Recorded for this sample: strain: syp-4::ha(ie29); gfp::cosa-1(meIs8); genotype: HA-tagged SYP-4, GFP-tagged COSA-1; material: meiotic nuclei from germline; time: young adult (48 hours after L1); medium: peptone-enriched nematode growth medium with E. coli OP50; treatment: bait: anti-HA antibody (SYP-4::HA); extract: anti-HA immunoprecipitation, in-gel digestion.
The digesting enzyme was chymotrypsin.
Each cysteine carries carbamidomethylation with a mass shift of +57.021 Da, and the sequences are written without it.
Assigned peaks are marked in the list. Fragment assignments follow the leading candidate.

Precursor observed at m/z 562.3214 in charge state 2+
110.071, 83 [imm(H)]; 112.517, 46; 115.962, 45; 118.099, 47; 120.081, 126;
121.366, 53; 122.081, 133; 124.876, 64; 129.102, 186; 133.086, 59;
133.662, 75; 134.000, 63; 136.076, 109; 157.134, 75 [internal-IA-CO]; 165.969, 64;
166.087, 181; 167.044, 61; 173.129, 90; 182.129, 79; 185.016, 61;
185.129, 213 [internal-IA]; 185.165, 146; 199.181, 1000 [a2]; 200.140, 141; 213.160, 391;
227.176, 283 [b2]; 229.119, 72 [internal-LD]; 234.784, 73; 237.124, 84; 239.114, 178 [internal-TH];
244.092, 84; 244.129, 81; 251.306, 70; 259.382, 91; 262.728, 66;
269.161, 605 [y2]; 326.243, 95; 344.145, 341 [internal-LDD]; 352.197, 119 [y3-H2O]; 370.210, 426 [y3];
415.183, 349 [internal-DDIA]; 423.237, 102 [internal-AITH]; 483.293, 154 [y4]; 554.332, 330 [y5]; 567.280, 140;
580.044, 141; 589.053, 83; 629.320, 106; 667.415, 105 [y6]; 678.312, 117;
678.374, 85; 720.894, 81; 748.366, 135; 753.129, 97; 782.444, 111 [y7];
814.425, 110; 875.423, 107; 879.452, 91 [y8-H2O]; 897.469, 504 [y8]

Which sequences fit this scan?
LLDDIAITHL - secure, 99%

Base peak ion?
The annotation at m/z 199.181 is a2, which stands for the first 2 residues (LL), charge 1+, minus CO.

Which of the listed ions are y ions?
y2, y3, y4, y5, y6, y7 and y8.

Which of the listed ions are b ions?
b2.